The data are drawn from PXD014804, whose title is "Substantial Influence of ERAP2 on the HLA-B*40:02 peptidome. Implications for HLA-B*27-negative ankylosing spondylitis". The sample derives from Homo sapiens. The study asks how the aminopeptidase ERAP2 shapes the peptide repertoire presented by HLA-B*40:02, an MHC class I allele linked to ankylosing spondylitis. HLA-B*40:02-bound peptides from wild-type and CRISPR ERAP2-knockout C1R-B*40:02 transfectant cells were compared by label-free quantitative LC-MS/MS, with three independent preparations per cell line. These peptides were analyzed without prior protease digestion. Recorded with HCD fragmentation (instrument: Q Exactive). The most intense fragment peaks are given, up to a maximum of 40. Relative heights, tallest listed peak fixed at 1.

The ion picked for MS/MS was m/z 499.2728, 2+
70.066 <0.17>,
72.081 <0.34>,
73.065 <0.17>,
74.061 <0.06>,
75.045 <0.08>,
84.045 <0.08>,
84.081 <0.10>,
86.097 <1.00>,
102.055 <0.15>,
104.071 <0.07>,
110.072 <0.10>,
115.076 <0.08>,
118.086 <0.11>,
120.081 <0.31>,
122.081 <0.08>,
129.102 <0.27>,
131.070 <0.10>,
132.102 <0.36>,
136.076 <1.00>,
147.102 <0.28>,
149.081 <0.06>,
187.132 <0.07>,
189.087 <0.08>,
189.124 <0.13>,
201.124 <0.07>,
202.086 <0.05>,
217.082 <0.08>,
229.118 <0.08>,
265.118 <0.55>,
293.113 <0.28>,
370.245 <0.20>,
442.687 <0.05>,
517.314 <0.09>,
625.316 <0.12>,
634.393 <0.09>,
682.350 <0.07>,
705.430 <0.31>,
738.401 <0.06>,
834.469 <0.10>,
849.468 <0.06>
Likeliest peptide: YEAAKVFGL
Confidence: firm
Modifications: none; Monoisotopic mass: 996.5280 Da; Share of listed intensity explained: 67%; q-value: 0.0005; Source protein: Isoleucine--tRNA ligase, cytoplasmic (IARS1, P41252); Protein's organism: Homo sapiens; Precursor neutral mass: 996.531 Da
Explained peaks: Imm-L/I (86.10); Imm-Y (136.08); a2 (265.12); y1 (132.10); Imm-V (72.08); y7 (705.43); Imm-F (120.08); b2 (293.11); internal AAKV (370.25); Imm-E (102.06); y2 (189.12); Imm-K-NH3 (84.08); y8 (834.47); y6 (634.39); Imm-E-H2O (84.05)